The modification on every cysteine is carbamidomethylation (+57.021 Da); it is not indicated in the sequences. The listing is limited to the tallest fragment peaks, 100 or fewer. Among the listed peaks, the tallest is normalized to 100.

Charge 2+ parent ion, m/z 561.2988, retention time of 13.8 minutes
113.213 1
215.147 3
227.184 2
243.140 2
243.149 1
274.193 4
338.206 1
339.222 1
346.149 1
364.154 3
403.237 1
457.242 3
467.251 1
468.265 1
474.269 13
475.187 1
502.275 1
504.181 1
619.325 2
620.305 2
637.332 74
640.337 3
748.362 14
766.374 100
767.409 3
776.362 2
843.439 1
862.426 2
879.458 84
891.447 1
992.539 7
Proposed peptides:
#1 ELLEYAEVR, high, 99%
Theoretical neutral mass: 1120.5764 Da
Peak labels:
ion	m/z
b(3)-H2O	338.206
y(4)-NH3	457.242
b(4)-H2O	467.251
y(4)	474.269
y(5)-H2O	619.325
y(5)-NH3	620.305
y(5)	637.332
y(6)-H2O	748.362
y(6)	766.374
y(7)-NH3	862.426
y(7)	879.458
y(8)	992.539

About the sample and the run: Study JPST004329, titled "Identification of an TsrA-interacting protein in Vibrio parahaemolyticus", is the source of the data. The peptides result from digestion with trypsin.